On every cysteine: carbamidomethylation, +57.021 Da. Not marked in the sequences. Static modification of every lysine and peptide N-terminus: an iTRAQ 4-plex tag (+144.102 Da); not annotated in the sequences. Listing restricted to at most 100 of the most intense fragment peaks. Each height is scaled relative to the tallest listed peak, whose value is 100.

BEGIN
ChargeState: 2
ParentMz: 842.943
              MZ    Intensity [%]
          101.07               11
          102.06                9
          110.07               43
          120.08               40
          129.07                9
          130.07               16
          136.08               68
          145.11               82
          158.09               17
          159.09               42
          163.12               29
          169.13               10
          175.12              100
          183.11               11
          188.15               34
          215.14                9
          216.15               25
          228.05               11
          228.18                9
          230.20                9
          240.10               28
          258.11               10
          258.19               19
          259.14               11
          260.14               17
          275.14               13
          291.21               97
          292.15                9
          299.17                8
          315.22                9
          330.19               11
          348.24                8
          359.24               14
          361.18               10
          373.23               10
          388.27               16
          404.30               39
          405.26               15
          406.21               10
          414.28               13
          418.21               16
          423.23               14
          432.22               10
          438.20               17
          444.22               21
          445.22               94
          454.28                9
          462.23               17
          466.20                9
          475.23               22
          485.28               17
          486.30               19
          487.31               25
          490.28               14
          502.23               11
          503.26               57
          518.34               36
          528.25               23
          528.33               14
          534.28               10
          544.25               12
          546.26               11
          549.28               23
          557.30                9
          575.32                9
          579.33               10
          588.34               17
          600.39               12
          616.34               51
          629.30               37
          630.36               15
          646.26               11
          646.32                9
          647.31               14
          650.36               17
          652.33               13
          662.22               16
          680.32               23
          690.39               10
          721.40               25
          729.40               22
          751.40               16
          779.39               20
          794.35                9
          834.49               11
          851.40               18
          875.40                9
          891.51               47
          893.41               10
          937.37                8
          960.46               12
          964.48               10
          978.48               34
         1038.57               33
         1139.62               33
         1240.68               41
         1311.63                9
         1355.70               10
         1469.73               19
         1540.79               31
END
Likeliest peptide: ANDTTFGLAAGVFTR
Est. probability: 0.99
Calculated mass: 1683.8702 Da
Matched intensity: 37%
Cleavages seen: 12 of 14
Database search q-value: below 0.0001
Observed mass: 1683.871 Da
Peak identities: 175.12: y1+, 423.23: y3+, 579.33: y5+, 650.36: y6+, 721.40: y7+, 834.49: y8+, 891.51: y9+, 1038.57: y10+, 1139.62: y11+, 1240.68: y12+, 1355.70: y13+, 1469.73: y14+, 216.15: b1+, 330.19: b2+, 445.22: b3+, 546.26: b4+, 647.31: b5+, 851.40: b7+, 964.48: b8+, 158.09: y1-NH3+, 259.14: y2-NH3+, 406.21: y3-NH3+, 528.25: b4-H2O+, 629.30: b5-H2O+, 188.15: a1+, 299.17: AAGV internal, 120.08: imm(F), 145.11: whole tag

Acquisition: The sample is from Mus musculus. Sample details: material: sperm; itraq mix: Cmtm4 knockout and wild type. Proteins were subjected to digestion with trypsin. MS used: Q Exactive.